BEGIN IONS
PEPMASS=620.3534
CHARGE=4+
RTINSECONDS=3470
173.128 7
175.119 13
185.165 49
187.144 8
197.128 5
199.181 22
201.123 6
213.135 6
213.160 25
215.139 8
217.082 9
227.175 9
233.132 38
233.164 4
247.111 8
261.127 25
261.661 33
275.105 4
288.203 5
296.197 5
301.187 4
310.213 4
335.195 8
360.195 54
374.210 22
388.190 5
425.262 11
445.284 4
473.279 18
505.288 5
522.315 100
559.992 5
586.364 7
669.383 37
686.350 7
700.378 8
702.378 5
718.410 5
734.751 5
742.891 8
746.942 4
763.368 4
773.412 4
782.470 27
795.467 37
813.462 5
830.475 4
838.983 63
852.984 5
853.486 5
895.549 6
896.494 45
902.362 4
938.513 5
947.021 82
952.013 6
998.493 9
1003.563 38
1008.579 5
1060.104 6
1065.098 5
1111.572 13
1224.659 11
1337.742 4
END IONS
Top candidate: LVM[Oxidation]LLTDSPNIRDVILFPHLR - 99%
Modifications: oxidation on M3
Calculated mass: 2477.3828 Da
Precursor error: +0.7 ppm
Bond coverage: 16 of 20
Protein match: Lysine--tRNA ligase (lysS, Q0KCG3)
Species: Cupriavidus necator
Residues whose order the peaks leave open: L1-V2, N10-D13
Ion assignments: y1 175.119, y2 288.203, y3 425.262, y3 2+ 213.135, y4 522.315, y4 2+ 261.661, y5 669.383, y5 2+ 335.195, y6 782.470, y7 895.549, y12 2+ 746.942, y13 2+ 795.467, y14 2+ 838.983, y15 2+ 896.494, y16 2+ 947.021, y17 2+ 1003.563, y18 2+ 1060.104, b2 213.160, b3 360.195, b4 473.279, b5 586.364, b13 2+ 742.891, y4-NH3 505.288, y14-NH3 2+ 830.475, y16-NH3 2+ 938.513, b3-CH4SO 296.197, a2 185.165, a4 445.284, internal LT-CO 187.144, internal LT-H2O 197.128, internal LL-CO 199.181, internal LT 215.139, internal TD 217.082, internal LL 227.175, internal M[Oxidation]L-CO 233.132, internal VM[Oxidation] 247.111, internal M[Oxidation]L 261.127, internal M[Oxidation]LL 374.210

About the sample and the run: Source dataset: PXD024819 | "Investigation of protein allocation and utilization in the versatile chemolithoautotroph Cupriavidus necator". Sample: Cupriavidus necator H16. Sample details: strain: H16 (DSM 428); genome: GCA_000009285.2; material: whole cells; setting: chemostat steady state; medium: minimal medium, ammonium limitation (fructose carbon source); dilution rate: 0.20 per hour. The protease used was trypsin. Tandem mass spectra were obtained on Q Exactive HF by means of HCD fragmentation.